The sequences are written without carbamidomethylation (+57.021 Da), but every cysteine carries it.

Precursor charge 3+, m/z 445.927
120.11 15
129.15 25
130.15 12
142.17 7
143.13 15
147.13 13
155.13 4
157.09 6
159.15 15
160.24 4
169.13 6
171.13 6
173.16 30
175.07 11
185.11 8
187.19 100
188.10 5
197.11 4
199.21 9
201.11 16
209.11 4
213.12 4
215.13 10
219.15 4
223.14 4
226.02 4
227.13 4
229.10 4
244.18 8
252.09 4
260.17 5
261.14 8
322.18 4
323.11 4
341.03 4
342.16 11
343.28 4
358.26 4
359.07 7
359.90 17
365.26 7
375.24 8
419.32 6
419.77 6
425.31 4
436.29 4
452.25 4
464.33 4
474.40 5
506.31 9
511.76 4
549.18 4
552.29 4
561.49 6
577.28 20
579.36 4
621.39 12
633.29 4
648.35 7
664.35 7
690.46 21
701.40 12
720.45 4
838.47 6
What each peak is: [(129.15, "y1-H2O"), (147.13, "y1"), (187.19, "a2"), (197.11, "b2-H2O"), (215.13, "b2"), (244.18, "y2-NH3"), (261.14, "y2"), (419.77, "y7^2+"), (474.40, "y4"), (511.76, "y9^2+"), (561.49, "y10^2+"), (701.40, "y6"), (838.47, "y7")]
Candidate: TIVALHNLVNNK [confident, 99%]
PTMs: none
Calculated mass: 1334.7670 Da
Matched intensity: 34%
Backbone bonds with an ion: 7 of 11
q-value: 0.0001
Protein match: MPN domain-containing protein (AB1Y20_014962, A0AB34JZB1)
Observed mass: 1334.759 Da

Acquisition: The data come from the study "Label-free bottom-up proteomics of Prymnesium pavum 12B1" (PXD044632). The specimen is from Prymnesium parvum. Experimental condition: strain: 12B1; material: lyophilized cell pellet; extract: tryptic peptides (urea/SDS lysate). Protease used: trypsin. Measured on Orbitrap Fusion (HCD). The fragment scans are low resolution (about ±0.5 m/z).